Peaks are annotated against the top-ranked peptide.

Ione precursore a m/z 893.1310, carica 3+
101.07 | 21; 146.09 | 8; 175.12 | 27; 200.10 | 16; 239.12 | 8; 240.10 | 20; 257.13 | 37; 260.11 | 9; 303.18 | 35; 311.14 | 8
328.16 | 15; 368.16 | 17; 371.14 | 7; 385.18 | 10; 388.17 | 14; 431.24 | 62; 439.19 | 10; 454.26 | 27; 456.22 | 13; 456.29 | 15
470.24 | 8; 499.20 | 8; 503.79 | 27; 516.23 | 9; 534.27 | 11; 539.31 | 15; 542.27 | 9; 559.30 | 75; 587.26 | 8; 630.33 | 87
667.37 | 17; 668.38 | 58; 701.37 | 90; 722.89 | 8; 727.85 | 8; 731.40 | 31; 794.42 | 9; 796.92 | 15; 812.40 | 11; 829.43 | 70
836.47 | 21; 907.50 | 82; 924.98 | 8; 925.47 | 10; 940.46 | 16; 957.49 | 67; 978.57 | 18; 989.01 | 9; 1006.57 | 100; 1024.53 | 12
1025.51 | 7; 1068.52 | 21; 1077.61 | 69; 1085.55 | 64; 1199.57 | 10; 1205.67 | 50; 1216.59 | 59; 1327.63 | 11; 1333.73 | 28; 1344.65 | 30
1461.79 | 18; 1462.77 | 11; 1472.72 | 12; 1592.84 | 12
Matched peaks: 175.12: y1 +R, 303.18: y2 +Q, 431.24: y3 +Q, 559.30: y4 +Q, 630.33: y5 +A, 701.37: y6 +A, 829.43: y7 +Q, 957.49: y8 +Q, 1085.55: y9 +Q, 1216.59: y10 +M, 1344.65: y11 +Q, 1472.72: y12 +Q, 456.29: b4, 668.38: b6 +PD, 836.47: b8 +PA, 907.50: b9 +A, 454.26: b9++, 1006.57: b10 +V, 503.79: b10++, 1077.61: b11 +A, 539.31: b11++, 1205.67: b12 +Q, 1333.73: b13 +Q, 667.37: b13++, 1461.79: b14 +Q, 731.40: b14++, 1592.84: b15 +M, 796.92: b15++, 924.98: b17++ +QQ, 989.01: b18++ +Q, 1024.53: b19++ +A, 542.27: y4-NH3, 812.40: y7-NH3, 940.46: y8-NH3, 1068.52: y9-NH3, 1199.57: y10-NH3, 1327.63: y11-NH3, 722.89: b14-NH3++, 978.57: a10, 200.10: internal-AQ, 257.13: internal-QQ, 260.11: internal-QM, 328.16: internal-AQQ, 385.18: internal-QQQ, 388.17: internal-QQM, 456.22: internal-SRPD, 516.23: internal-QQQM, 101.07: Imm-Q
Best hit: VISRPDPAAVAQQQMQQQAAQQQR
Estimated probability: 99%
Modifications: none; Share of listed intensity explained: 91%; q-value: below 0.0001; Species: Nitratidesulfovibrio vulgaris; Measured neutral mass: 2676.371 Da; Stretches of unproven order: V1-R4, P5-D6, P7-A8

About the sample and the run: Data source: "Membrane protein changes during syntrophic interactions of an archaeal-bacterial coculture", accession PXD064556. Species listed for the study: Nitratidesulfovibrio vulgaris str. Hildenborough and Methanococcus maripaludis S2. Recorded for this sample: material: whole cells; medium: CCMA medium, anaerobic, 37 °C; time: stationary phase. The enzyme used for digestion was trypsin. Instrument used: Orbitrap Exploris 480. Fragmentation used: HCD.